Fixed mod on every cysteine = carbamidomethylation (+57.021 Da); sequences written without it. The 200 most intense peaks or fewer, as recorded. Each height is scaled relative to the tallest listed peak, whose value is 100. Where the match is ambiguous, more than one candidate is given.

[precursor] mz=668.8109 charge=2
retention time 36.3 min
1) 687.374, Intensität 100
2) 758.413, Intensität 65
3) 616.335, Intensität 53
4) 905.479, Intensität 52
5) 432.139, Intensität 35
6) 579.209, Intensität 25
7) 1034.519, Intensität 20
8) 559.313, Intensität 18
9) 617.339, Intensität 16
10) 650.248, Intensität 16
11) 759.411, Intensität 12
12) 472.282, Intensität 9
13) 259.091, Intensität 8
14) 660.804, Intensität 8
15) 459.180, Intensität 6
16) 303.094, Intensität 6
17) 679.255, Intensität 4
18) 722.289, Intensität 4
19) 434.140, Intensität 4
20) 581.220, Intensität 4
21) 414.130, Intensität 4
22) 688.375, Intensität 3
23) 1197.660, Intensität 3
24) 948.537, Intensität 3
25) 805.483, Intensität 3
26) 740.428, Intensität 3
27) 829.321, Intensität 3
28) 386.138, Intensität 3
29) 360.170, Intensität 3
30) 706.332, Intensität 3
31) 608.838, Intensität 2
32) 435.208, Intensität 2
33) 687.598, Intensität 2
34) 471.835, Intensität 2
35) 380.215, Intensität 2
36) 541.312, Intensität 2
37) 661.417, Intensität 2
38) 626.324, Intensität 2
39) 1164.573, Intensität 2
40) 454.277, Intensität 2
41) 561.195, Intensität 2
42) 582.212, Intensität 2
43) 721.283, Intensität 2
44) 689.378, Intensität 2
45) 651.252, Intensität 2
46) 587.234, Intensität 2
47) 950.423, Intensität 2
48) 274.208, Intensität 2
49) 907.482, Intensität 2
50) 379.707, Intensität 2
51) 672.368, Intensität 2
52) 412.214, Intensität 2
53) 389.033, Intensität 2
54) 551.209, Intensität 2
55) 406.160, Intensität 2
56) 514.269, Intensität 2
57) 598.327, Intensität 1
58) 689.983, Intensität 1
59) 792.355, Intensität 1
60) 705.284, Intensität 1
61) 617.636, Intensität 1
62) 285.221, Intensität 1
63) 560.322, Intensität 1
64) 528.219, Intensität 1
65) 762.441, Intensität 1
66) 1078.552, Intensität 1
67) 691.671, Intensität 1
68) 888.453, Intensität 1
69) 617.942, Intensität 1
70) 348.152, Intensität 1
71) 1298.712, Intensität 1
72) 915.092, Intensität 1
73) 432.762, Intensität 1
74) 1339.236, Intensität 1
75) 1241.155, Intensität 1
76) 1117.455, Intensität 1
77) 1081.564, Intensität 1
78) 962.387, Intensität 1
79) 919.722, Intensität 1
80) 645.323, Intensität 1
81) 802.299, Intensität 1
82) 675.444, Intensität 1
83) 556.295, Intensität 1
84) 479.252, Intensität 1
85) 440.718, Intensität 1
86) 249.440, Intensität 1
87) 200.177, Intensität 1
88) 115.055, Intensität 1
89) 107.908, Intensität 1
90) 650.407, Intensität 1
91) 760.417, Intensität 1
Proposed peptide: [Acetyl]-MEEFAAGSPLSR
Confidence in the match: 0.99
Theoretical neutral mass: 1335.6129 Da
Explained intensity: 81%
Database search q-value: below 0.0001
Source protein: Nab2-like CCCH zinc finger domain-containing protein (PDIGIT_LOCUS8593, A0A9W4XP13)
Species: Periconia digitata
Residues the ladder does not order: M1-E2, L10-R12
Peak labels: 472.28: y4, 559.31: y5, 616.34: y6, 687.37: y7, 758.41: y8, 379.71: y8^2, 905.48: y9, 1034.52: y10, 303.09: b2, 432.14: b3, 579.21: b4, 650.25: b5, 721.28: b6, 962.39: b9, 454.28: y4-18, 541.31: y5-18, 598.33: y6-18, 888.45: y9-17, 414.13: b3-18, 561.20: b4-18, 551.21: a4, 259.09: int EE, 348.15: int EFA, 406.16: int EEF, 617.34: y6 M+1, 651.25: b5 M+1, 688.38: y7 M+1, 689.38: y7 M+2, 759.41: y8 M+1, 760.42: y8 M+2

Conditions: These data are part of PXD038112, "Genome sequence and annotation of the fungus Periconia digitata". Organism: Periconia digitata. Experimental condition: strain: Y3 (CNCM I-4278); material: mycelium. The proteins had been digested by trypsin. MS used: timsTOF Pro.